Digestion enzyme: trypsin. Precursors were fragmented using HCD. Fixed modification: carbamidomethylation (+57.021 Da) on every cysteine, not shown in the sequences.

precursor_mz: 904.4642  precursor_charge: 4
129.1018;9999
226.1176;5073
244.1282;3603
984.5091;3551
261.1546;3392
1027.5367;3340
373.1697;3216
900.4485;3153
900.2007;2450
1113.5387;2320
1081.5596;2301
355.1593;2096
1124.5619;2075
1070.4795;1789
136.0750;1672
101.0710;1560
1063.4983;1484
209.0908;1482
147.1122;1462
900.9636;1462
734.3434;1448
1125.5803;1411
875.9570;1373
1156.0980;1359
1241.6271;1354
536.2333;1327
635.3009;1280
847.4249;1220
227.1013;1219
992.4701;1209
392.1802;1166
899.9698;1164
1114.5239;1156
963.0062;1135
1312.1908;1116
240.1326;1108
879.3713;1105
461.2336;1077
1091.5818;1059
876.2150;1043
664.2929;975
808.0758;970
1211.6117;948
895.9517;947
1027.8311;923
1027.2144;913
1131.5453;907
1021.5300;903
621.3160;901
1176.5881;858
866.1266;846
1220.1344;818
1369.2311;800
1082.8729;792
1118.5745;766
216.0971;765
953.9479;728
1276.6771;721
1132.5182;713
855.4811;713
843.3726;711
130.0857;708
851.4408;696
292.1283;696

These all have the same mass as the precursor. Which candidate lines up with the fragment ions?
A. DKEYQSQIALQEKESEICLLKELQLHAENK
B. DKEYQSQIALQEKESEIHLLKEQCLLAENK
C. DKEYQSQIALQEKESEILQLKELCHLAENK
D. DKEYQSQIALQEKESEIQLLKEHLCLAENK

The answer is D.

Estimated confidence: 0.99
Peaks accounted for:
- Q immonium, 101.0710
- y1-H2O, 129.1018
- y1-NH3, 130.0857
- Y immonium, 136.0750
- y1, 147.1122
- int(QS), 216.0971
- b2-H2O, 226.1176
- b2-NH3, 227.1013
- b2, 244.1282
- y2, 261.1546
- int(YQ), 292.1283
- b3-H2O, 355.1593
- b3, 373.1697
- y4, 461.2336
- b4, 536.2333
- y10 2+, 621.3160
- b5, 664.2929
- y6, 734.3434
- y7, 847.4249
- y21 3+, 851.4408
- b7, 879.3713
- p-H2O 4+, 899.9698
- p-NH3 4+, 900.2007
- p-NH3 4+ isotope, 900.4485
- b16 2+, 953.9479
- y16 2+, 963.0062
- y8, 984.5091
- b8, 992.4701
- y26 3+, 1027.2144
- y17 2+, 1027.5367
- b9, 1063.4983
- y27 3+, 1081.5596
- y18 2+, 1091.5818
- y9, 1113.5387
- y28 3+, 1124.5619
- y19 2+, 1156.0980
- b10, 1176.5881
- y20-NH3 2+, 1211.6117
- y20 2+, 1220.1344
- y10, 1241.6271
- y21 2+, 1276.6771
- y22 2+, 1312.1908